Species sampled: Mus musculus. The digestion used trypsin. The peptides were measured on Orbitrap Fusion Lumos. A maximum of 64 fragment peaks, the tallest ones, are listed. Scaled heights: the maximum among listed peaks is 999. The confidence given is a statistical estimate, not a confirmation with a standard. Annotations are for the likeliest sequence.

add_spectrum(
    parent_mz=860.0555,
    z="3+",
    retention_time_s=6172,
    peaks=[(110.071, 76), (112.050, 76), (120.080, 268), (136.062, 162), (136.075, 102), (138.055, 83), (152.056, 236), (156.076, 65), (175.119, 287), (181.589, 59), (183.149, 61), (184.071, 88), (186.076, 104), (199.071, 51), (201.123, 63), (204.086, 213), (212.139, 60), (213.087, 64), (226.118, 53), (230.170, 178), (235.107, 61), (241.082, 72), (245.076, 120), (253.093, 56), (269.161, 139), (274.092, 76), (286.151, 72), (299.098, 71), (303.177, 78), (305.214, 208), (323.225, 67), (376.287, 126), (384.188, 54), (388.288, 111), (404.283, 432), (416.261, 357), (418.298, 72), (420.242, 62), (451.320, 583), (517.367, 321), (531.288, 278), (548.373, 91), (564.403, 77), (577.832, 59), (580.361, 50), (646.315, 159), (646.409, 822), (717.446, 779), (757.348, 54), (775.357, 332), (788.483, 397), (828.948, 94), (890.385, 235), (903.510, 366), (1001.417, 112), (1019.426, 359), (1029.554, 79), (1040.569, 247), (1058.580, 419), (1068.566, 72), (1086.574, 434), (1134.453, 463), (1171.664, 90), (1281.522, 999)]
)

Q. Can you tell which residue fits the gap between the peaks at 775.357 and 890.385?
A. The gap is 115.028, which matches aspartate (D), residue mass 115.027.

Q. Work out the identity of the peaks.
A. 175.119 is y1; 303.177 is y2; 416.261 is y3; 531.288 is y4; 646.315 is y5; 775.357 is y6; 890.385 is y7; 1019.426 is y8; 1134.453 is y9; 1281.522 is y10; 404.283 is b1; 517.367 is b2; 646.409 is b3; 717.446 is b4; 788.483 is b5; 903.510 is b6; 286.151 is y2-NH3; 757.348 is y6-H2O; 1001.417 is y8-H2O; 1029.554 is b8-H3PO4; 1086.574 is b9-H3PO4; 376.287 is a1; 245.076 is int DE; 120.080 is F immonium; 305.214 is tag ion

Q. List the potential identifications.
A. [TMTpro]-VLEAADGS[Phospho]GIFDEDEDDLQR
Probability correct: 99%

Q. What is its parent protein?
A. Ataxin-3 (Atxn3, Q9CVD2), residues 212 to 231.

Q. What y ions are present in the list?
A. y1, y2, y3, y4, y5, y6, y7, y8, y9 and y10.

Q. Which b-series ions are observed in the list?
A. b1, b2, b3, b4, b5 and b6.